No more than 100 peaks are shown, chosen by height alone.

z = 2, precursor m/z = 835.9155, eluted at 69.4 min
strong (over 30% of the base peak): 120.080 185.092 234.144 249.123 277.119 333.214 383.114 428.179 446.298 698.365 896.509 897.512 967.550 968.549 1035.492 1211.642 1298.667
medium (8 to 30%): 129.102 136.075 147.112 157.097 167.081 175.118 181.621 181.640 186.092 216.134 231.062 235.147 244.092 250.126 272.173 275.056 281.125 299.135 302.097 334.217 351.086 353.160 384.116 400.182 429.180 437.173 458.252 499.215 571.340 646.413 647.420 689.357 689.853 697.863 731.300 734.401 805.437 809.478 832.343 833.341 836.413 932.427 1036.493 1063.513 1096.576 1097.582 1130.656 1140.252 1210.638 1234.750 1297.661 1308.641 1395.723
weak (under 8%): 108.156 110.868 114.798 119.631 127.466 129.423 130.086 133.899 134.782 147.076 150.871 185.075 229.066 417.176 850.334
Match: FEPSNEASYTVIVSK [almost certain]
Mods: none | Precursor mass error: -2.1 ppm | Matched intensity: 38% | Backbone bonds with an ion: 11 of 14 | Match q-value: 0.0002 | Termini: one end was not made by the enzyme | Stretches of unproven order: F1-E2, N5-E6, T10-V11
Peak annotations: 120.08 -> immonium F | 129.10 -> y1-H2O+ | 130.09 -> y1-NH3+ | 136.08 -> immonium Y | 147.11 -> y1+ | 216.13 -> y2-H2O+ | 234.14 -> y2+ | 235.15 -> y2+ M+1 | 249.12 -> a2+ | 250.13 -> a2+ M+1 | 277.12 -> b2+ | 281.13 -> int(PSN-H2O) | 299.14 -> int(PSN) | 333.21 -> y3+ | 334.22 -> y3+ M+1 | 428.18 -> int(EPSN) | 429.18 -> int(EPSN) M+1 | 446.30 -> y4+ | 499.22 -> int(PSNEA) | 646.41 -> y6+ | 697.86 -> y13++ | 809.48 -> y7+ | 896.51 -> y8+ | 967.55 -> y9+ | 1210.64 -> y11+ | 1297.66 -> y12+

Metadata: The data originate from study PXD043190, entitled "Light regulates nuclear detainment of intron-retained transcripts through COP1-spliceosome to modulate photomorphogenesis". The sample is from Arabidopsis thaliana. Experimental condition: genotype: DCS2 overexpression (YFP tag); treatment: immunoprecipitation bait DCS2 (YFP tag). The proteins had been digested by trypsin. Acquired on Orbitrap Fusion with HCD.